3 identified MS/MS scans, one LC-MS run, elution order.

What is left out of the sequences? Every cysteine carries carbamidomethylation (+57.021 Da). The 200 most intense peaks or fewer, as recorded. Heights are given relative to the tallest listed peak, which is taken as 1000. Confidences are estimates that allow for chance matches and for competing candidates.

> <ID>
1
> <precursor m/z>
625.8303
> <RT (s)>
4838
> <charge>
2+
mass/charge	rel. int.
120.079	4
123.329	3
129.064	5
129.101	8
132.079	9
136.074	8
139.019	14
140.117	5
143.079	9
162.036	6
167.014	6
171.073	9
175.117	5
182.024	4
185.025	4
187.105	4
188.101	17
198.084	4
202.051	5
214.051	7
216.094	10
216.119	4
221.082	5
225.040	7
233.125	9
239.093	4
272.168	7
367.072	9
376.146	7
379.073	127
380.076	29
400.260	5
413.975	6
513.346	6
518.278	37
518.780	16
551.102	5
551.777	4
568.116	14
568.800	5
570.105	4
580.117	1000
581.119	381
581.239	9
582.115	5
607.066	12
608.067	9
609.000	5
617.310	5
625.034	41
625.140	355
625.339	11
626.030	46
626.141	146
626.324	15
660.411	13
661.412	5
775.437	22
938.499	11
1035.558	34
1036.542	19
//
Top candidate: NTPYDFLKPR, probable, 90%
Matched intensity: 8%
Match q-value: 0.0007
Assignments: 120.079: imm(F) | 136.074: imm(Y) | 175.117: y1 | 188.101: a2 | 198.084: b2-H2O | 216.094: b2 | 272.168: y2 | 400.260: y3 | 513.346: y4 | 518.278: y8++ | 518.780: y8++ isotope | 568.800: y9++ | 617.310: prec-NH3++ | 660.411: y5 | 661.412: y5 isotope | 775.437: y6 | 938.499: y7 | 1035.558: y8

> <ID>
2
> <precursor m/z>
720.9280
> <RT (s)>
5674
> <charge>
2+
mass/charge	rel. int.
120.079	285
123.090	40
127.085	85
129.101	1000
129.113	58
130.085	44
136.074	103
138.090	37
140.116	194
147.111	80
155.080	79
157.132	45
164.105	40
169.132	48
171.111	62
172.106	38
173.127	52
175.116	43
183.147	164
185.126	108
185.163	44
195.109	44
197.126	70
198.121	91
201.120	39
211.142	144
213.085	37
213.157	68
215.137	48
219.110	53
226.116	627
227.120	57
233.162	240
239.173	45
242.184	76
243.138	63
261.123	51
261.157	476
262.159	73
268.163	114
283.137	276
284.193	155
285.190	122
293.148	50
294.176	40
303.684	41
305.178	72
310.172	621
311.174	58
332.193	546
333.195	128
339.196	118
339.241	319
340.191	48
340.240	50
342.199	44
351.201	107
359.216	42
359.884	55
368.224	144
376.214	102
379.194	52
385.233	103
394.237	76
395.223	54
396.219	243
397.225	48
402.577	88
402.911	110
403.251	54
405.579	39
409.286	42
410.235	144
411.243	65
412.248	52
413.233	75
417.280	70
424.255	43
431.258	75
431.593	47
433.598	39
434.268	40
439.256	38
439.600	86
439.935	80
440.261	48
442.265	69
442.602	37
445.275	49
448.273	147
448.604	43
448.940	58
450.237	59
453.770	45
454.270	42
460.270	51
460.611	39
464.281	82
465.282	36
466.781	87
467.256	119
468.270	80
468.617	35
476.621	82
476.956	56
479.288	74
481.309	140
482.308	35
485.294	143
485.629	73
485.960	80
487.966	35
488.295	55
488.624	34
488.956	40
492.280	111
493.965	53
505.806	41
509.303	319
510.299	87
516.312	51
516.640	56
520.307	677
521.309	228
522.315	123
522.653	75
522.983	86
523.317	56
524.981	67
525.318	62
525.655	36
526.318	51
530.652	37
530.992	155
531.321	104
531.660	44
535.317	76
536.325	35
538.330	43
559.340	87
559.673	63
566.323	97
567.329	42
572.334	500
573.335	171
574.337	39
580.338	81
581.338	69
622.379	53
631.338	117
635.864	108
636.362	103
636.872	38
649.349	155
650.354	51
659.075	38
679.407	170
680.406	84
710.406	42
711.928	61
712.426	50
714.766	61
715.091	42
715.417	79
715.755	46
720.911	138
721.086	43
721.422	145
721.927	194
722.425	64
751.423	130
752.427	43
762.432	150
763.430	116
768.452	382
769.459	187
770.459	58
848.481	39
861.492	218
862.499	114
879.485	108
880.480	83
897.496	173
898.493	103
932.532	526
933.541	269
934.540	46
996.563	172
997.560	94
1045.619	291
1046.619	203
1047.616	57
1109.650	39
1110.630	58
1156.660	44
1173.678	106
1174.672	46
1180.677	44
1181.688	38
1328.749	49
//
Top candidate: LGPQLAVIEPIKY, secure, 99%
Matched intensity: 33%
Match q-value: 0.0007
Assignments: 136.074: imm(Y) | 171.111: b2 | 268.163: b3 | 283.137: internal-GPQ | 284.193: internal-LAV | 293.148: y2-NH3 | 310.172: y2 | 311.174: y2 isotope | 339.196: internal-PQL | 342.199: internal-VIE | 368.224: a4 | 379.194: b4-NH3 | 396.219: b4 | 397.225: b4 isotope | 410.235: internal-PQLA | 413.233: internal-AVIE | 431.258: y7++ | 481.309: a5 | 482.308: a5 isotope | 492.280: b5-NH3 | 509.303: b5 | 520.307: y4 | 521.309: y4 isotope | 522.315: y4 2nd isotope | 523.317: y4 3rd isotope | 580.338: b6 | 631.338: y5-H2O | 635.864: y11++ | 636.362: y11++ isotope | 649.349: y5 | 650.354: y5 isotope | 679.407: b7 | 680.406: b7 isotope | 762.432: y6 | 763.430: y6 isotope | 861.492: y7 | 862.499: y7 isotope | 932.532: y8 | 933.541: y8 isotope | 934.540: y8 2nd isotope | 1045.619: y9 | 1046.619: y9 isotope | 1047.616: y9 2nd isotope | 1156.660: y10-NH3 | 1173.678: y10 | 1174.672: y10 isotope

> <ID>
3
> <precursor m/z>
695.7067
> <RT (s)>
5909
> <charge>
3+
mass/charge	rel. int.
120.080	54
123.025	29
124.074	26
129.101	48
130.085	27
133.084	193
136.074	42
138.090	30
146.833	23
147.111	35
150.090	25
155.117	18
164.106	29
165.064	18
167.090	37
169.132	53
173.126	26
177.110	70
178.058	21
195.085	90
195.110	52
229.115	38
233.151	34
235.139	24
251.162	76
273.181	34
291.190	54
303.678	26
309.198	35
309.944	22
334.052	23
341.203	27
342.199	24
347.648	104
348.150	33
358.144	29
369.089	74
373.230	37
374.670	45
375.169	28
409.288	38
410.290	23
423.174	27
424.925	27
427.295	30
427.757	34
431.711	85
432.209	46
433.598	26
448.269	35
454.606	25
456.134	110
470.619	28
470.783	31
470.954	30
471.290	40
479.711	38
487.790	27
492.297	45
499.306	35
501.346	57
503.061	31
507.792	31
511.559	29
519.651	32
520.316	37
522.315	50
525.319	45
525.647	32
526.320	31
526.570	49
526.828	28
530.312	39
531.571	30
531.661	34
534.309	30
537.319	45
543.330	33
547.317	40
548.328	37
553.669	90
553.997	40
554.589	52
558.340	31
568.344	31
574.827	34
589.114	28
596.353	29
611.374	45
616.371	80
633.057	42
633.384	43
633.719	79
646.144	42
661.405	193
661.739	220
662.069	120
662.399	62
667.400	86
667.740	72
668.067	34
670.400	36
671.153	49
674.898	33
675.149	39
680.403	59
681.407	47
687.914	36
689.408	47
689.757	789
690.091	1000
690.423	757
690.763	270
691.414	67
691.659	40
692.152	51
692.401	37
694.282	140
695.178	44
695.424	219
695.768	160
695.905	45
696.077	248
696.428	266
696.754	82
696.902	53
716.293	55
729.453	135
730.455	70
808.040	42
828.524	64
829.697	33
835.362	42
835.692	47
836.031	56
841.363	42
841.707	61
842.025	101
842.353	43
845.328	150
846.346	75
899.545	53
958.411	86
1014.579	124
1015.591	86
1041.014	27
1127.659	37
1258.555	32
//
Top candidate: GHYTEGAELIDAVLDVVRK, secure, 99%
Matched intensity: 13%
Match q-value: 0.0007
Assignments: 129.101: y1-H2O | 130.085: y1-NH3 | 136.074: imm(Y) | 147.111: y1 | 167.090: a2 | 195.085: b2 | 358.144: b3 | 423.174: b8++ | 479.711: b9++ | 501.346: y4 | 507.792: y9++ | 616.371: y5 | 716.293: b7 | 729.453: y6 | 730.455: y6 isotope | 828.524: y7 | 845.328: b8 | 899.545: y8 | 958.411: b9 | 1014.579: y9 | 1015.591: y9 isotope | 1127.659: y10

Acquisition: Recorded for this sample: organism: Nicotiana benthamiana. The digestion used trypsin. Peptides were fragmented with HCD and the spectra were recorded on Orbitrap Exploris 480.